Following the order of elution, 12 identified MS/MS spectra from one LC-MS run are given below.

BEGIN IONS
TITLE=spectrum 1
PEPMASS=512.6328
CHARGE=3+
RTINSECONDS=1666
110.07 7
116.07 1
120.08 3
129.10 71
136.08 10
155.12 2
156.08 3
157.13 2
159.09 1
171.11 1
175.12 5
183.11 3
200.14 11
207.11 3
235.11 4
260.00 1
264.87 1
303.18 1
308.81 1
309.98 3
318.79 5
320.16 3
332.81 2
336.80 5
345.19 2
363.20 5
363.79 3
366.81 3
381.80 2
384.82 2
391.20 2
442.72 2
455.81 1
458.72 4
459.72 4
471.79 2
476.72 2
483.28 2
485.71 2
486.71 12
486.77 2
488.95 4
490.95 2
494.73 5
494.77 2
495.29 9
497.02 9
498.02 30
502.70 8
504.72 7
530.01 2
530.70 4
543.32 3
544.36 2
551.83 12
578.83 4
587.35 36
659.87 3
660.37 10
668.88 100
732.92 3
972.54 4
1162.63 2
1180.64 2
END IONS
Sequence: AKYAISMARKIGAR (high, 99%)
Modifications: none; Bonds covered: 8 of 13; From protein: Plastin-2 (LCP1, P13796); Location: 583-596
Fragment annotation: 175.12 y1 | 303.18 y3 | 544.36 y5 | 495.29 y9^2+ | 551.83 y10^2+ | 587.35 y11^2+ | 668.88 y12^2+ | 732.92 y13^2+ | 488.95 y13^3+ | 200.14 b2 | 363.20 b3 | 972.54 y9-NH3 | 486.77 y9-NH3^2+ | 543.32 y10-NH3^2+ | 578.83 y11-NH3^2+ | 659.87 y12-H2O^2+ | 660.37 y12-NH3^2+ | 183.11 b2-NH3 | 345.19 b3-H2O | 171.11 int IG | 207.11 int YA-CO | 235.11 int YA | 136.08 Y immonium

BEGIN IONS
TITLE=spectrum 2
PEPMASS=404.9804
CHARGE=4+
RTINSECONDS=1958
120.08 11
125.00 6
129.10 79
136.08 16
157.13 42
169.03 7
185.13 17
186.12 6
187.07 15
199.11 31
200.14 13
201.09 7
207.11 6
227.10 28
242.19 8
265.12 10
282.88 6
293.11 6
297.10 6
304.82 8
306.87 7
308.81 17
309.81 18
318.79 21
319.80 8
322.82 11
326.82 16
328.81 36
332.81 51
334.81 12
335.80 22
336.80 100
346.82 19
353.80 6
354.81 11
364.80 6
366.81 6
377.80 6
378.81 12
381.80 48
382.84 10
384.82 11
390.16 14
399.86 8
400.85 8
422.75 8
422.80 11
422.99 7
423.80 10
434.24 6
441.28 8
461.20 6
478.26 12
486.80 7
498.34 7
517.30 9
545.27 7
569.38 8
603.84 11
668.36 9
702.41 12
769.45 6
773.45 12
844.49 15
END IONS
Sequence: LAPEYAKAAGKLKAEG (high, 99%)
Modifications: none; Bonds covered: 8 of 15; From protein: Protein disulfide-isomerase (P4HB, P07237); Location: 59-74
Fragment annotation: 517.30 y5 | 702.41 y7 | 773.45 y8 | 844.49 y9 | 422.75 y9^2+ | 486.80 y10^2+ | 603.84 y12^2+ | 668.36 y13^2+ | 478.26 y14^3+ | 185.13 b2 | 187.07 y2-H2O | 157.13 a2 | 136.08 Y immonium

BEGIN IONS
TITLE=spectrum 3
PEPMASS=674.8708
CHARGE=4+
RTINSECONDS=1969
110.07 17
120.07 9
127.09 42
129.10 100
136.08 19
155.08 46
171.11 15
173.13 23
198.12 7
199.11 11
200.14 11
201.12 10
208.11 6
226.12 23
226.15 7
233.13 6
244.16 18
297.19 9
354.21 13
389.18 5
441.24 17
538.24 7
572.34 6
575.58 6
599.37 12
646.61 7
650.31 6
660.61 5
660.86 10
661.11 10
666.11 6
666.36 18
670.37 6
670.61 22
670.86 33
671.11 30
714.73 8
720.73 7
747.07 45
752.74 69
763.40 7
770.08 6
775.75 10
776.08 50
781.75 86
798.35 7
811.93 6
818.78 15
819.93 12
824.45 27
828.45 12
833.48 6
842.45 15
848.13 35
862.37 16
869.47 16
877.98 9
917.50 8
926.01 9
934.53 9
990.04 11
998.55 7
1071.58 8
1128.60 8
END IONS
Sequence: GPAKSPYQLVLQHSRLRGRQHGPN (fairly high, 90%)
Modifications: none; Bonds covered: 9 of 23; From protein: Transforming growth factor-beta-induced protein ig-h3 (TGFBI, Q15582); Location: 24-47
Fragment annotation: 828.45 y14^2+ | 877.98 y15^2+ | 934.53 y16^2+ | 998.55 y17^2+ | 1128.60 y19^2+ | 752.74 y19^3+ | 781.75 y20^3+ | 824.45 y21^3+ | 848.13 y22^3+ | 660.61 y23^4+ | 155.08 b2 | 226.12 b3 | 354.21 b4 | 441.24 b5 | 763.40 y13-NH3^2+ | 819.93 y14-NH3^2+ | 869.47 y15-NH3^2+ | 926.01 y16-NH3^2+ | 990.04 y17-NH3^2+ | 208.11 b3-H2O | 127.09 a2 | 198.12 a3 | 670.37 precursor-H2O^4+ | 670.61 precursor-NH3^4+ | 200.14 int AK | 297.19 int PAK | 389.18 int PYQ | 110.07 H immonium | 136.08 Y immonium | 660.86 y23^4+ 13C | 661.11 y23^4+ 13C2 | 670.86 precursor-NH3^4+ 13C | 671.11 precursor-NH3^4+ 13C2

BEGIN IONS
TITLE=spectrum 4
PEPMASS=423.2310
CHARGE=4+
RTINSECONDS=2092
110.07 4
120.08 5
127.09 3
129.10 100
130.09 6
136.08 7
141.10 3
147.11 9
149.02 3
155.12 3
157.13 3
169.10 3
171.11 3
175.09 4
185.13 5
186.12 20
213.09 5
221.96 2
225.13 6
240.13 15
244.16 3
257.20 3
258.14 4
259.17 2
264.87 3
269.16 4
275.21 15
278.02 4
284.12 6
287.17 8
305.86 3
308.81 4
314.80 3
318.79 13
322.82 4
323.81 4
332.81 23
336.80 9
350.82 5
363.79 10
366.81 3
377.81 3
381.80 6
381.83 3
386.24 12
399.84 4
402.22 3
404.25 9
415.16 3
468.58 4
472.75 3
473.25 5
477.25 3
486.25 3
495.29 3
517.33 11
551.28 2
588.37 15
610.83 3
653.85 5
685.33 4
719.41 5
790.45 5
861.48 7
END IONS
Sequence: GKTPDAMKAAMALEKK (high, 99%)
Modifications: none; Bonds covered: 12 of 15; From protein: Ferritin light chain (FTL, P02792); Location: 91-106
Fragment annotation: 147.11 y1 | 275.21 y2 | 404.25 y3 | 517.33 y4 | 259.17 y4^2+ | 588.37 y5 | 719.41 y6 | 790.45 y7 | 861.48 y8 | 495.29 y9^2+ | 653.85 y12^2+ | 468.58 y13^3+ | 186.12 b2 | 287.17 b3 | 486.25 b10^2+ | 129.10 y1-H2O | 130.09 y1-NH3 | 257.20 y2-H2O | 386.24 y3-H2O | 169.10 b2-NH3 | 269.16 b3-H2O | 477.25 b10-H2O^2+ | 284.12 int PDA | 402.22 int AMKA | 415.16 int PDAM

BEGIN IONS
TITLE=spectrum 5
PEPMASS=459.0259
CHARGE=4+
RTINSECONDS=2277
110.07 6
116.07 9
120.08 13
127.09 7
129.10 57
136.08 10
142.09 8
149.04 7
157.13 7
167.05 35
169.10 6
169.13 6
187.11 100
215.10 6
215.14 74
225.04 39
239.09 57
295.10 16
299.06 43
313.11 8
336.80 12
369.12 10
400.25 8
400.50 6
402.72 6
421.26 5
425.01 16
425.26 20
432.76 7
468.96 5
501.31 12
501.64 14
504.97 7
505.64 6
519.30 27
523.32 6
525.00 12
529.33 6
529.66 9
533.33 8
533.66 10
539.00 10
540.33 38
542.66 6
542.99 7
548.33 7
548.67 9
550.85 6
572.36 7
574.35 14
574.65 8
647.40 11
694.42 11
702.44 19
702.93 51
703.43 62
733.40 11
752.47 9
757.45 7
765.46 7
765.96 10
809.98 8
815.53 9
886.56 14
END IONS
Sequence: DVSRFKAIKARFAKPV (fairly high, 90%)
Modifications: none; Bonds covered: 5 of 15; From protein: Peroxisomal multifunctional enzyme type 2 (HSD17B4, P51659); Location: 552-567
Fragment annotation: 215.14 y2 | 550.85 y10^2+ | 215.10 b2 | 733.40 b6 | 402.72 b7^2+ | 523.32 b9^2+ | 809.98 b14^2+ | 187.11 a2 | 519.30 int SRFK | 120.08 F immonium

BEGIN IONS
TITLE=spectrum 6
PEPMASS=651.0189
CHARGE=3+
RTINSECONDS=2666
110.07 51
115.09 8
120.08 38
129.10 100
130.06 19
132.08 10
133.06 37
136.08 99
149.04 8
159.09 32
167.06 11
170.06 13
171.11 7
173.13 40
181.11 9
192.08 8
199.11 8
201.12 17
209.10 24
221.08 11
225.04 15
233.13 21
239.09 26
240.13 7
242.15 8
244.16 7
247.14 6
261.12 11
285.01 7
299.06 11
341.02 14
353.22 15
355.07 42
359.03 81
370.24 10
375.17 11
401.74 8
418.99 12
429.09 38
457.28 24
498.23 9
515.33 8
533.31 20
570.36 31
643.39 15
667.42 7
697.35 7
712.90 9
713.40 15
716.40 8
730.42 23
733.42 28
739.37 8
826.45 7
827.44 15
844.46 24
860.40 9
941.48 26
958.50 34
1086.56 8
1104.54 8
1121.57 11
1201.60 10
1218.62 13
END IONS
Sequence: TVKQIYPYNNSQRLLN (high, 99%)
Modifications: none; Bonds covered: 11 of 15; From protein: Pseudokinase FAM20A (FAM20A, Q96MK3); Location: 380-395
Fragment annotation: 133.06 y1 | 515.33 y4 | 643.39 y5 | 730.42 y6 | 844.46 y7 | 958.50 y8 | 1121.57 y9 | 1218.62 y10 | 201.12 b2 | 457.28 b4 | 570.36 b5 | 733.42 b6 | 826.45 y7-H2O | 827.44 y7-NH3 | 941.48 y8-NH3 | 1104.54 y9-NH3 | 1201.60 y10-NH3 | 739.37 y12-NH3^2+ | 716.40 b6-NH3 | 173.13 a2 | 370.24 int KQI | 375.17 int PYN | 533.31 int KQIY | 136.08 Y immonium

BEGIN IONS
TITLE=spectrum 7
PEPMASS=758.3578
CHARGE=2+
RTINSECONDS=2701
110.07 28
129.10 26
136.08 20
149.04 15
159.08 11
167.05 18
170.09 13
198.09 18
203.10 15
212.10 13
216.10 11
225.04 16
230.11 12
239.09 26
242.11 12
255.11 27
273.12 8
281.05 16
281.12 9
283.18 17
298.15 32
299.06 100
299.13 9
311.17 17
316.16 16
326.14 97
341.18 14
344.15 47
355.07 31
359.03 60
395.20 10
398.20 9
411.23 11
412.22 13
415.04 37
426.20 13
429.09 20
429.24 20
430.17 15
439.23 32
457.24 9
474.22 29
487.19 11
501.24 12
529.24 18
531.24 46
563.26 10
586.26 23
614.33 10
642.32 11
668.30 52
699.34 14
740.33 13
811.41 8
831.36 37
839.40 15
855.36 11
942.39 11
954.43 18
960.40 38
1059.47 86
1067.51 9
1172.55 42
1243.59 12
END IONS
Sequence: GGTGAIVEYHGPGVDS (high, 99%)
Modifications: none; Bonds covered: 9 of 15; From protein: Aconitate hydratase, mitochondrial (ACO2, Q99798); Location: 259-274
Fragment annotation: 474.22 y5 | 531.24 y6 | 668.30 y7 | 831.36 y8 | 960.40 y9 | 1059.47 y10 | 1172.55 y11 | 1243.59 y12 | 216.10 b3 | 273.12 b4 | 344.15 b5 | 457.24 b6 | 942.39 y9-H2O | 198.09 b3-H2O | 255.11 b4-H2O | 326.14 b5-H2O | 439.23 b6-H2O | 316.16 a5 | 429.24 a6 | 159.08 int GT | 212.10 int GPG | 230.11 int TGA | 311.17 int GPGV | 430.17 int EYH | 487.19 int EYHG | 529.24 int VEYH | 110.07 H immonium | 136.08 Y immonium

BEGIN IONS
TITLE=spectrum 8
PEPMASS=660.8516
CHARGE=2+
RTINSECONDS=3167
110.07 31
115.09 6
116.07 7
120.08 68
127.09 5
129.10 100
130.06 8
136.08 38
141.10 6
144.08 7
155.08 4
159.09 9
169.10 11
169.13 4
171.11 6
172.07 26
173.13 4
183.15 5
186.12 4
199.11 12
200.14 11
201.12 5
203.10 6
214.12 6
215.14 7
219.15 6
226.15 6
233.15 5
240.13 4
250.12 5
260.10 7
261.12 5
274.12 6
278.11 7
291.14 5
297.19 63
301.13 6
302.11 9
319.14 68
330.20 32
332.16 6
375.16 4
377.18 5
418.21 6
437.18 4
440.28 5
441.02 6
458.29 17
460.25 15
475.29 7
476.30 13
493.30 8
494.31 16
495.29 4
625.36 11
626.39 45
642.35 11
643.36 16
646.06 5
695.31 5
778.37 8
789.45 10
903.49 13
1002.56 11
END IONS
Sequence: NGFVNYPAKPTL (high, 99%)
Modifications: none; Bonds covered: 8 of 11; From protein: Beta-2-glycoprotein 1 (APOH, P02749); Location: 213-224
Fragment annotation: 233.15 y2 | 330.20 y3 | 458.29 y4 | 626.39 y6 | 789.45 y7 | 903.49 y8 | 1002.56 y9 | 172.07 b2 | 319.14 b3 | 418.21 b4 | 695.31 b6 | 215.14 y2-H2O | 301.13 b3-H2O | 302.11 b3-NH3 | 144.08 a2 | 291.14 a3 | 141.10 int PA-CO | 169.10 int PA | 171.11 int PT-CO | 186.12 int VN-CO | 199.11 int PT | 200.14 int AK | 214.12 int VN | 226.15 int KP | 250.12 int NY-CO | 261.12 int YP | 278.11 int NY | 297.19 int PAK | 332.16 int YPA | 375.16 int NYP | 377.18 int VNY | 460.25 int YPAK | 495.29 int PAKPT | 120.08 F immonium | 136.08 Y immonium

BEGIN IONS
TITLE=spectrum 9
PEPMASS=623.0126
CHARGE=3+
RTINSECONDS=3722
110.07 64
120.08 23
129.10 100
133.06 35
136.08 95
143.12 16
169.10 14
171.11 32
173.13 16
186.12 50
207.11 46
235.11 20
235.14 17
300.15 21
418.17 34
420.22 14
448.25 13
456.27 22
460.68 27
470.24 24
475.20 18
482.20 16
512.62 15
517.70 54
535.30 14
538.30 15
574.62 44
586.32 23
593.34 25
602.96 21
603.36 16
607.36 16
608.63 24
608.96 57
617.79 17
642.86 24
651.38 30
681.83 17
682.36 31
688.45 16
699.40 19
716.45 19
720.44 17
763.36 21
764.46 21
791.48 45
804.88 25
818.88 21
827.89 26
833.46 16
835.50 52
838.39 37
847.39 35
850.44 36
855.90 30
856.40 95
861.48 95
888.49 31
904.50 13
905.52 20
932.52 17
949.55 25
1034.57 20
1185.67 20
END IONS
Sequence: YAGKYVPAIAHLIHSLN (high, 99%)
Modifications: none; Bonds covered: 10 of 16; From protein: Probable serine carboxypeptidase CPVL (CPVL, Q9H3G5); Location: 205-221
Fragment annotation: 133.06 y1 | 470.24 y4 | 833.46 y7 | 904.50 y8 | 1185.67 y11 | 593.34 y11^2+ | 235.11 b2 | 420.22 b4 | 682.36 b6 | 850.44 b8 | 1034.57 b10 | 586.32 b11^2+ | 642.86 b12^2+ | 699.40 b13^2+ | 207.11 a2 | 448.25 int GKYV | 603.36 int PAIAHL | 110.07 H immonium | 136.08 Y immonium

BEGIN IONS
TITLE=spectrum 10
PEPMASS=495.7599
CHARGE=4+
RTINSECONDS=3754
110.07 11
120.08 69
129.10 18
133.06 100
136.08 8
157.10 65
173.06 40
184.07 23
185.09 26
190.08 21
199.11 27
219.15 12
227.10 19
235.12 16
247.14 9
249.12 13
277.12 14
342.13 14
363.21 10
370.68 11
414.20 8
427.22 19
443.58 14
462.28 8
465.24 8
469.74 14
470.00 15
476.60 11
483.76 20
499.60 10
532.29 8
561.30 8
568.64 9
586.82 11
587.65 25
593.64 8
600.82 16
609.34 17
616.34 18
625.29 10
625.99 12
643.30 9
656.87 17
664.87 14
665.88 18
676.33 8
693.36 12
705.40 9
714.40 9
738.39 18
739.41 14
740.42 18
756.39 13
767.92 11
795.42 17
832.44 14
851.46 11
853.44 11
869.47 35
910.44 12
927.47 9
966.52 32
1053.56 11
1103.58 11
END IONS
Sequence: SPEDLERLLPHKVFEGN (fairly high, 90%)
Modifications: none; Bonds covered: 6 of 16; From protein: Glucose-6-phosphate isomerase (GPI, P06744); Location: 455-471
Fragment annotation: 133.06 y1 | 190.08 y2 | 693.36 y6 | 927.47 y8 | 185.09 b2 | 414.20 b7^2+ | 1053.56 b9 | 173.06 y2-NH3 | 676.33 y6-NH3 | 910.44 y8-NH3 | 767.92 y13-NH3^2+ | 157.10 a2 | 342.13 int PED | 363.21 int PHK | 462.28 int PHKV | 738.39 int PHKVFE | 110.07 H immonium | 120.08 F immonium

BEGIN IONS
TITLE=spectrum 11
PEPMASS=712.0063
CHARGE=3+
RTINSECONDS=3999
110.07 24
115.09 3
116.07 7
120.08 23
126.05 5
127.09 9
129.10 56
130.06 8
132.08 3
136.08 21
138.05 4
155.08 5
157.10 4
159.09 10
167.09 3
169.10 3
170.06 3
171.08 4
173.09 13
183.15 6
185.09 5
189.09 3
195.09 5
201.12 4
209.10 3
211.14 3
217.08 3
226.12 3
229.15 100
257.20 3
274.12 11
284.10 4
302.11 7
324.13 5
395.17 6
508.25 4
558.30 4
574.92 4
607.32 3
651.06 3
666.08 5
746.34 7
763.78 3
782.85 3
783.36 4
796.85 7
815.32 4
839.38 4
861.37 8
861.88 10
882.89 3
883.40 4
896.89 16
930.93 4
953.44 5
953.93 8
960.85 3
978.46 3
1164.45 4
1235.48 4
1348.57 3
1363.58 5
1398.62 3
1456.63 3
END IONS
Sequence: DWKKGDTFSCMVGHEALPL (fairly high, 90%)
Modifications: none; Bonds covered: 8 of 18; From protein: Immunoglobulin heavy constant alpha 1 (IGHA1, P01876); Location: 304-322
Fragment annotation: 229.15 y2 | 302.11 b2 | 558.30 b4 | 978.46 b8 | 1398.62 b12 | 796.85 b14^2+ | 861.37 b15^2+ | 896.89 b16^2+ | 953.44 b17^2+ | 211.14 y2-H2O | 284.10 b2-H2O | 274.12 a2 | 129.10 int VG-CO | 157.10 int VG | 167.09 int GH-CO | 189.09 int DT-CO | 195.09 int GH | 217.08 int DT | 257.20 int KK | 324.13 int GHE | 395.17 int GHEA | 110.07 H immonium | 120.08 F immonium | 159.09 W immonium | 861.88 b15^2+ 13C

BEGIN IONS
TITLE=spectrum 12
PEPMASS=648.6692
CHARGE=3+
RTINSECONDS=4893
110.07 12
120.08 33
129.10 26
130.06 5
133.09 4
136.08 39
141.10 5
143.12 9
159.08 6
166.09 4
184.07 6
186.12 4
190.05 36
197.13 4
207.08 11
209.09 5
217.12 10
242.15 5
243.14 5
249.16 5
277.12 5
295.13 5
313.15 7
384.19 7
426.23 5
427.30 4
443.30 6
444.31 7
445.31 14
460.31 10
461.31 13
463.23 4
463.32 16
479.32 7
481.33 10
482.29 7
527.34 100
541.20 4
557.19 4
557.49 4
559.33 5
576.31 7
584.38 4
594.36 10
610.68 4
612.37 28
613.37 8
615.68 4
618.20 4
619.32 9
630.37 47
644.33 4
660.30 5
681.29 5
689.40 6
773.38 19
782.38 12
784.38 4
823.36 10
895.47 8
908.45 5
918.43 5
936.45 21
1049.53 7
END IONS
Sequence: LPSQAFEYILYNKGIMG (high, 99%)
Modifications: none; Bonds covered: 8 of 16; From protein: Pro-cathepsin H (CTSH, P09668); Location: 185-201
Fragment annotation: 207.08 y2 | 619.32 y6 | 782.38 y7 | 895.47 y8 | 426.23 b4 | 644.33 b6 | 773.38 b7 | 936.45 b8 | 1049.53 b9 | 918.43 b8-H2O | 908.45 a8 | 313.15 int PSQ | 384.19 int PSQA | 463.23 int YNKG | 660.30 int PSQAFE | 120.08 F immonium | 136.08 Y immonium

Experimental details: Species sampled: Homo sapiens. Sample conditions: material: tumor tissue; clinical group: clear cell renal cell carcinoma; extract: HLA class II peptides (Tü39 and L243 immunoprecipitation). No protease digestion was performed before the peptides were measured. Tandem mass spectra were obtained on LTQ Orbitrap by means of HCD fragmentation.